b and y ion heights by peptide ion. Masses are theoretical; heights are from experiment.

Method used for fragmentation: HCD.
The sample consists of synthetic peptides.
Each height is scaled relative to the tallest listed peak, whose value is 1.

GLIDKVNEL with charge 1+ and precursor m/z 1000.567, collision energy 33
171.113 [0.197] (b2)
284.197 [0.212] (b3)
375.187 [0.023] (y3)
399.224 [0.313] (b4)
527.319 [0.187] (b5)
602.351 [0.217] (y5)
626.387 [1.000] (b6)
717.378 [0.156] (y6)
740.430 [0.201] (b7)
830.462 [0.058] (y7)
869.473 [0.204] (b8)

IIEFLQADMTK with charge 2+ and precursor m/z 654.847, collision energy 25
147.113 [0.033] (y1)
227.175 [0.386] (b2)
248.160 [0.030] (y2)
356.218 [0.182] (b3)
379.201 [0.037] (y3)
403.707 [0.015] (y7^2+)
477.242 [0.007] (y8^2+)
494.228 [0.068] (y4)
503.286 [0.100] (b4)
541.763 [0.038] (y9^2+)
565.265 [0.145] (y5)
616.370 [0.031] (b5)
693.324 [0.222] (y6)
744.429 [0.020] (b6)
806.408 [0.228] (y7)
930.493 [0.007] (b8)
953.476 [0.398] (y8)
1082.519 [1.000] (y9)
1195.603 [0.109] (y10)

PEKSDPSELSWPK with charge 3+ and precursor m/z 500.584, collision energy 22
147.113 [0.034] (y1)
227.103 [0.025] (b2)
244.166 [0.219] (y2)
279.132 [0.556] (b5^2+)
315.684 [0.089] (y5^2+)
327.658 [0.066] (b6^2+)
371.174 [0.340] (b7^2+)
430.245 [0.077] (y3)
435.696 [0.434] (b8^2+)
472.248 [1.000] (y8^2+)
492.238 [0.297] (b9^2+)
517.277 [0.364] (y4)
535.754 [0.070] (b10^2+)
557.257 [0.486] (b5)
628.793 [0.053] (b11^2+)
630.361 [0.409] (y5)
637.325 [0.149] (y11^2+)
701.846 [0.204] (y12^2+)
759.404 [0.289] (y6)
846.436 [0.109] (y7)
870.384 [0.074] (b8)
943.488 [0.273] (y8)

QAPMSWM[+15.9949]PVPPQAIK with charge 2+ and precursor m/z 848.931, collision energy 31
147.113 [0.078] (y1)
200.103 [0.049] (b2)
260.197 [0.030] (y2)
297.156 [0.064] (b3)
331.234 [0.043] (y3)
428.196 [0.006] (b4)
459.293 [0.009] (y4)
498.781 [0.020] (y9^2+)
556.345 [0.061] (y5)
653.398 [1.000] (y6)
749.383 [0.139] (y13^2+)
752.466 [0.022] (y7)
849.519 [0.785] (y8)
996.555 [0.088] (y9)
1044.464 [0.022] (b9)
1182.634 [0.038] (y10)
1269.666 [0.056] (y11)
1400.707 [0.011] (y12)
1497.759 [0.034] (y13)

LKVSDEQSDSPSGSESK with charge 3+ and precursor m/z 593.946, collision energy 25
147.113 [0.025] (y1)
234.145 [0.100] (y2)
242.186 [0.198] (b2)
336.682 [0.029] (b6^2+)
341.255 [0.037] (b3)
346.167 [1.000] (y7^2+)
363.187 [0.017] (y3)
389.682 [0.290] (y8^2+)
400.711 [0.137] (b7^2+)
428.287 [0.053] (b4)
444.227 [0.086] (b8^2+)
447.196 [0.009] (y9^2+)
450.219 [0.026] (y4)
490.712 [0.033] (y10^2+)
501.741 [0.261] (b9^2+)
507.241 [0.133] (y5)
543.314 [0.063] (b5)
545.257 [0.319] (b10^2+)
554.741 [0.026] (y11^2+)
593.783 [0.353] (b11^2+)
594.273 [0.942] (y6)
637.299 [0.017] (b12^2+)
672.356 [0.104] (b6)
676.776 [0.013] (y13^2+)
691.326 [0.951] (y7)
709.326 [0.019] (b14^2+)
769.826 [0.059] (y15^2+)
773.847 [0.017] (b15^2+)
778.358 [0.307] (y8)
800.415 [0.126] (b7)
833.874 [0.020] (y16^2+)
887.447 [0.051] (b8)
893.385 [0.171] (y9)
980.417 [0.178] (y10)
1002.474 [0.143] (b9)
1089.506 [0.183] (b10)